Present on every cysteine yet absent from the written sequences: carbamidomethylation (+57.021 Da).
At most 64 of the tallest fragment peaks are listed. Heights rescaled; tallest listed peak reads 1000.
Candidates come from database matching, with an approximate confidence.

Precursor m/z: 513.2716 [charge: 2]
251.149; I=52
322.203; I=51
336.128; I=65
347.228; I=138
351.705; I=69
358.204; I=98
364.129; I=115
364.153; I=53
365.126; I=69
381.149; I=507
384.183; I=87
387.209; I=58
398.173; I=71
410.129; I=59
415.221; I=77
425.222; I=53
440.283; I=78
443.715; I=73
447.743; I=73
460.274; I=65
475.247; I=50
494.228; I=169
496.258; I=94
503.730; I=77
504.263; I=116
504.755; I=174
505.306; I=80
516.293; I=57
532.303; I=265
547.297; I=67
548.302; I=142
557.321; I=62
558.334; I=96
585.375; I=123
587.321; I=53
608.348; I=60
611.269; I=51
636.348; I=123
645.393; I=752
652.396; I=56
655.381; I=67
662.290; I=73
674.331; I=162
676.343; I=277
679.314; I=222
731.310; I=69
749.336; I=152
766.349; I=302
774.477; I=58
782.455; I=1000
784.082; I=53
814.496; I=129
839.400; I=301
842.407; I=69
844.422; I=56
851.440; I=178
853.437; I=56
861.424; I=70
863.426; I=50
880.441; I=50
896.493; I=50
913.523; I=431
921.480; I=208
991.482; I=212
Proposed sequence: NEHLANSLK (confidence 0.98)
Mass error: -1.5 ppm | Cleavages seen: 5 of 8 | Observed mass: 1024.529 Da | Termini: one end was not made by the enzyme
Peak assignments: {"y7": 782.455, "y6": 645.393, "b3": 381.149, "b7": 766.349, "y5": 532.303, "b6": 679.314, "parent-NH3(2+)": 504.755, "b4": 494.228, "b7-NH3": 749.336, "y3": 347.228, "parent-H2O(2+)": 504.263, "b3-NH3": 364.129, "y8-NH3(2+)": 447.743, "b6-NH3": 662.290, "b8-H2O": 861.424, "internal-HL": 251.149}

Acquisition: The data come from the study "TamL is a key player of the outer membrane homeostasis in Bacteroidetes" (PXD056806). The material is from Flavobacterium johnsoniae. Sample conditions: medium: CYE medium. The peptides result from digestion with trypsin. The mass spectrometer was timsTOF Pro.